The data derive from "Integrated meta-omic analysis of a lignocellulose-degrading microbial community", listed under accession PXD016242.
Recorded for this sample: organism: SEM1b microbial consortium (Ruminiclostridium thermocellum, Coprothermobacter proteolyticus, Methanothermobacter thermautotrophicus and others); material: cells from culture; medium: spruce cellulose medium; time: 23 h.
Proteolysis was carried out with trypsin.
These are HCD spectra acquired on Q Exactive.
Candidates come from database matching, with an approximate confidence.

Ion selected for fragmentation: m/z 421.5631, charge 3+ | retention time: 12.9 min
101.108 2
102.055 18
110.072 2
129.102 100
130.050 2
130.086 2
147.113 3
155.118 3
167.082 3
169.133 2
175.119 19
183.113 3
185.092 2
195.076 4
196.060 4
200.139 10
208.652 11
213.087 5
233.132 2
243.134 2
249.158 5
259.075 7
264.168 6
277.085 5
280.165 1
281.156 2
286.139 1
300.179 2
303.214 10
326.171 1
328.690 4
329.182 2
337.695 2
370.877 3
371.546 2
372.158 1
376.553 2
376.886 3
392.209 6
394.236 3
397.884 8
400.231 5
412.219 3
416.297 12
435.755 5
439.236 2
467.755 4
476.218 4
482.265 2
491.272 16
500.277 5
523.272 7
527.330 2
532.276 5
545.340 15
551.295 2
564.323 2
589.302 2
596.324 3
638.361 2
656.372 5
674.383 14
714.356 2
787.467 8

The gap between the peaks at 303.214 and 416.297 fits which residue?
Gap 113.083: leucine or isoleucine (L/I), residue mass 113.084.

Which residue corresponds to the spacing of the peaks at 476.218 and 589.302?
Gap: 113.084 | Match: leucine or isoleucine (L/I) | Residue mass: 113.084

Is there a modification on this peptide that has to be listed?
Yes, namely oxidation on M4.

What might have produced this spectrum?
AKEM(+15.99)IEELKR
Match probability: 99%

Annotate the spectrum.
{"imm. K": 101.108, "imm. E": 102.055, "y1": 175.119, "b2-17": 183.113, "b2": 200.139, "y3^2": 208.652, "y4-18^2": 264.168, "y2": 303.214, "y5-18^2": 328.690, "b3": 329.182, "y5^2": 337.695, "y6^2": 394.236, "y9^3": 397.884, "precursor-64^3": 400.231, "b4-64": 412.219, "y3": 416.297, "y7-64^2": 435.755, "y7^2": 467.755, "b4": 476.218, "y8-64^2": 500.277, "y8-18^2": 523.272, "y4-18": 527.330, "y8^2": 532.276, "y4": 545.340, "y9-64^2": 564.323, "b5": 589.302, "y9^2": 596.324, "y5-18": 656.372, "y5": 674.383, "y6": 787.467}